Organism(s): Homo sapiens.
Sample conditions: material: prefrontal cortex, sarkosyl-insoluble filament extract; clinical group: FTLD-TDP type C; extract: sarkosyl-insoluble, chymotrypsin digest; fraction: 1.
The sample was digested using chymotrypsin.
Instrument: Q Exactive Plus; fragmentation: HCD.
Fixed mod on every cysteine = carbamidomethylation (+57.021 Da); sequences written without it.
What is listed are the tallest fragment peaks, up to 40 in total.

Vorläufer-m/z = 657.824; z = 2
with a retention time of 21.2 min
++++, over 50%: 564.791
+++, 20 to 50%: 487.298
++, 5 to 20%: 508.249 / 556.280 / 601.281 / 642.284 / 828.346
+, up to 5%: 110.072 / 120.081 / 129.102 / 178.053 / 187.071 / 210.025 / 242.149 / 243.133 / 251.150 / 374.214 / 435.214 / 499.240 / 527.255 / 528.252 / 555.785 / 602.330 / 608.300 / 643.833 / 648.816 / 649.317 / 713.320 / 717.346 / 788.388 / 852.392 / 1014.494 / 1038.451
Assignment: ADPSRADDARQL, firm, 99%
Modifications: none; Theoretical neutral mass: 1313.6324 Da; Share of listed intensity explained: 80%; Cleavages seen: 5 of 11; Taxon: Homo sapiens; Neutral mass: 1313.633 Da
What each peak is: 187.071 b2+, 242.149 y2-H2O+, 243.133 y2-NH3+, 487.298 y4+, 527.255 b5+, 555.785 y10-H2O++, 556.280 y10-NH3++, 564.791 y10++, 602.330 y5+, 642.284 int PSRADD, 648.816 precursor-H2O++, 649.317 precursor-H2O++ isotope, 713.320 b7+, 717.346 y6+, 788.388 y7+, 828.346 b8+, 1014.494 y9-NH3+, 1038.451 b10-NH3+